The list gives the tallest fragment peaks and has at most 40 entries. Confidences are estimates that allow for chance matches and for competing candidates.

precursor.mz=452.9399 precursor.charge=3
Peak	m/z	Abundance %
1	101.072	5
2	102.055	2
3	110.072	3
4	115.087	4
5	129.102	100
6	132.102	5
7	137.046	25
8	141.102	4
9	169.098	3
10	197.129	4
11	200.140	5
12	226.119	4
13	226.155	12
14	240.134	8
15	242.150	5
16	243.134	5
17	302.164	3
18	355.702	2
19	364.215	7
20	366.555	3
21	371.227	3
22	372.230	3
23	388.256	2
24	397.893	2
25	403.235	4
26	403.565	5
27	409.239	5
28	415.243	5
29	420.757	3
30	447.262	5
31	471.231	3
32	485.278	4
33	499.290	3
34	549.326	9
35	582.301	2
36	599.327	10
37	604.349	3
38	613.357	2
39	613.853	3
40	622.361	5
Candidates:
- REANKKIEKQL, very strong
Chemical formula: C58H105N19O18
Precursor mass error: +6.9 ppm
Matched intensity: 29%
Neutral mass: 1355.798 Da
Fragment ions:
132.102,y1
388.256,y3
471.231,b4
599.327,b5
364.215,b6++
420.757,b7++
485.278,b8++
549.326,b9++
613.357,b10++
242.150,y2-H2O
243.134,y2-NH3
371.227,y3-NH3
499.290,y4-H2O
582.301,b5-NH3
355.702,b6-NH3++
604.349,b10-H2O++
447.262,parent-NH3+++
101.072,immonium Q
102.055,immonium E
613.853,b10++ M+1

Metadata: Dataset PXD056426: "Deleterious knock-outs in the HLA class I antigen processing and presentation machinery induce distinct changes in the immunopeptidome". The specimen is from Homo sapiens. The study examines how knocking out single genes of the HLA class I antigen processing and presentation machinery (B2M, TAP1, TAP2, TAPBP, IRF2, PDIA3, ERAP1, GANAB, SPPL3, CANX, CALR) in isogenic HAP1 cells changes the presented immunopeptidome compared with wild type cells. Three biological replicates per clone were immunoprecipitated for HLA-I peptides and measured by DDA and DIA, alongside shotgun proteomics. Experimental condition: strain: HAP1; material: cultured cells; extract: HLA class I immunopeptides (W6/32 immunoprecipitation). The peptides under study were measured in the absence of a protease digestion step. Mass spectrometer Q Exactive HF, fragmentation HCD.